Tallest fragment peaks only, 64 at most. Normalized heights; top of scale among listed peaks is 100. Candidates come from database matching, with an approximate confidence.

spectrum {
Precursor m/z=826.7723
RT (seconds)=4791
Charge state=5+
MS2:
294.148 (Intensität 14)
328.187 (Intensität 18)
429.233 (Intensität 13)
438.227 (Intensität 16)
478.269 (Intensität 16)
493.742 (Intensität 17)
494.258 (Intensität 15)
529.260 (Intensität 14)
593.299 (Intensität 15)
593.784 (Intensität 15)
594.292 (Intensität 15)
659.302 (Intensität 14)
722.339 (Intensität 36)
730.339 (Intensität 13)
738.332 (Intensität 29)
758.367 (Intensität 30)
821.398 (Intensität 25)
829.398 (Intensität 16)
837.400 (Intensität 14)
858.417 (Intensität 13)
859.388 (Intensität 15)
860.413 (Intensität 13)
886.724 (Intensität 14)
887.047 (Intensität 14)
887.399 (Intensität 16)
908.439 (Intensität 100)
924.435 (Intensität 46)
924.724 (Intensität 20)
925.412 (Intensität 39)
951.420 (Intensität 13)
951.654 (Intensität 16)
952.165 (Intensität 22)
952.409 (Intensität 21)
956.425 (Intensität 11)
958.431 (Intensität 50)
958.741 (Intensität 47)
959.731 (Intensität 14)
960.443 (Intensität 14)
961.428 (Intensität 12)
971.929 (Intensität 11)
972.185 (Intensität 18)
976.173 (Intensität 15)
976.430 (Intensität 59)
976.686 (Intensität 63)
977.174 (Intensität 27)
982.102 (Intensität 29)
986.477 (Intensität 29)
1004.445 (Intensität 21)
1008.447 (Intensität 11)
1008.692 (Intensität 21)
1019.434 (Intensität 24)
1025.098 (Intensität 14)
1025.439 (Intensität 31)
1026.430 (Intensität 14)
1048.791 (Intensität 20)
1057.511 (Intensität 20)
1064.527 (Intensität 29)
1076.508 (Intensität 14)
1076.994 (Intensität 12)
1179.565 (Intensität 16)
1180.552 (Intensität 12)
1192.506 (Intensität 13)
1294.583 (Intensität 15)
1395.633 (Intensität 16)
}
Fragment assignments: 478.27 is y4, 593.30 is y5, 722.34 is y6, 821.40 is y7, 908.44 is y8, 1064.53 is y10, 1179.57 is y11, 1294.58 is y12, 1395.63 is y13, 594.29 is y16+++, 1076.51 is y20++, 886.72 is y24+++, 924.72 is y25+++, 958.43 is y26+++, 982.10 is y27+++, 1025.10 is y28+++, 1048.79 is y29+++, 328.19 is b3, 429.23 is b4, 858.42 is b8, 986.48 is b9, 493.74 is b9++, 1057.51 is b10, 529.26 is b10++, 593.78 is b11++, 1025.44 is b19++
Shortlist:
1. VEVTKDEGQAEATNM[Oxidation]DEDADGKKEQTDDGVSVEDTVMK [99%]
PTMs: oxidation on M15; Elemental formula: C165H269N45O74S2; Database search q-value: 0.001; Observed mass: 4128.825 Da; Order taken from the database: V1-V3, K5-G8, M15-D18, D20-K22, K23-Q25, G29-V30, T35-K38

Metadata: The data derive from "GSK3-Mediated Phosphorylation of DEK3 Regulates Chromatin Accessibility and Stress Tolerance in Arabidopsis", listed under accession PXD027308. The material is from Arabidopsis thaliana. Proteolysis was carried out with trypsin. The instrument in this experiment was Q Exactive; ions were fragmented by HCD.